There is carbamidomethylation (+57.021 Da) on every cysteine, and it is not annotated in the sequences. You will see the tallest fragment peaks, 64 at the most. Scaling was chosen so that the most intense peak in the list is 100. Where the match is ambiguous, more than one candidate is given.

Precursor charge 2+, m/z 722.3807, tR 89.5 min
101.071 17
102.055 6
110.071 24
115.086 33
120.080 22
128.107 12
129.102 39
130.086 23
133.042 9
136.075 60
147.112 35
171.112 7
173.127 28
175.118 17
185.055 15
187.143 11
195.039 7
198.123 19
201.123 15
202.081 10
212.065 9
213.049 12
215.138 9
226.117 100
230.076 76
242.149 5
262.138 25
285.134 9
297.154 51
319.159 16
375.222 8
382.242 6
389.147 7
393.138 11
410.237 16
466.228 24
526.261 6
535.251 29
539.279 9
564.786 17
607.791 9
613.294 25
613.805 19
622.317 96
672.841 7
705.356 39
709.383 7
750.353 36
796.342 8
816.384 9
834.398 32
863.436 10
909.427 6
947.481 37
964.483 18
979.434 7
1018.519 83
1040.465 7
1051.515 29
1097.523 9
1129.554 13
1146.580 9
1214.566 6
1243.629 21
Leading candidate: VTPQALEGICLDK, confident, 99%
Modifications: only the fixed ones
Precursor error: +2.0 ppm
Intensity explained: 61%
Backbone bonds with an ion: 11 of 12
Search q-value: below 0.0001
Peaks accounted for:
imm(Q)	101.071
imm(E)	102.055
y1-H2O	129.102
y1-NH3	130.086
imm(C(cam))	133.042
y1	147.112
int(GI)	171.112
a2	173.127
int(PQ-CO)	198.123
b2	201.123
int(PQ)	226.117
y2	262.138
int(PQA)	297.154
y3	375.222
int(CLD)	389.147
int(PQAL)	410.237
y4	535.251
int(PQALE)	539.279
y10-H2O++	564.786
y11-NH3++	613.805
y11++	622.317
y12++	672.841
y6	705.356
y7-H2O	816.384
y7	834.398
y8	947.481
y9	1018.519
b10-H2O	1051.515
y10-NH3	1129.554
y10	1146.580
y11	1243.629

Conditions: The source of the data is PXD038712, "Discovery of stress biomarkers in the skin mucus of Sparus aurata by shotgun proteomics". The analysed material came from Sparus aurata. Sample details: material: skin mucus; treatment: repeated net-handling. Digestion protease: trypsin. The mass spectrometer used for acquisition was Q Exactive.